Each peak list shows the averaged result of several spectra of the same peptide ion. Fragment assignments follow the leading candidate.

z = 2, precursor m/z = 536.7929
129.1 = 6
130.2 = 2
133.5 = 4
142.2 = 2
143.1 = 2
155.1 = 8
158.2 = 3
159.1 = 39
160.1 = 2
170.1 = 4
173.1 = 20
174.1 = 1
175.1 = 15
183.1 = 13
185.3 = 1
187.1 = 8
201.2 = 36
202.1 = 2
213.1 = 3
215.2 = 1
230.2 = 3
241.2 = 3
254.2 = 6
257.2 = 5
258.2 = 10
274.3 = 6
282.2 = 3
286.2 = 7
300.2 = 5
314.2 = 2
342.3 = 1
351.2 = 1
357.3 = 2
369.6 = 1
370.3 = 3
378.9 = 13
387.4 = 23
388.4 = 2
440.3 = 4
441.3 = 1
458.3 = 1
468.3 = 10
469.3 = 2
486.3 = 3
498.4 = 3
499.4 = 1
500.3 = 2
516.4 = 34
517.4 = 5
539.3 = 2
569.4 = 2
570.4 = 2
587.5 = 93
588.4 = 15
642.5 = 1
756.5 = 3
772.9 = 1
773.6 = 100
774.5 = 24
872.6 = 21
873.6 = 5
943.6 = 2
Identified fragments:
175.1  y1+ +R
274.3  y2+ +V
387.4  y3+ +I
516.4  y4+ +E
587.5  y5+ +A
773.6  y6+ +W
872.6  y7+ +V
201.2  b2+ +EA
300.2  b3+ +V
486.3  b4+ +W
158.2  y1-NH3+
257.2  y2-NH3+
370.3  y3-NH3+
498.4  y4-H2O+
756.5  y6-NH3+
183.1  b2-H2O+
282.2  b3-H2O+
468.3  b4-H2O+
173.1  a2+
159.1  imm W
388.4  y3+ isotope
469.3  b4-H2O+ isotope
517.4  y4+ isotope
588.4  y5+ isotope
774.5  y6+ isotope
873.6  y7+ isotope
Suggested sequence: EAVWAEIVR (near certain)
PTMs: none
Stretches of unproven order: E1-A2

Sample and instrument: The biological material was derived from Zea mays. Note that fragmentation was by HCD. Low-resolution MS/MS; allow 0.5 m/z on fragment masses.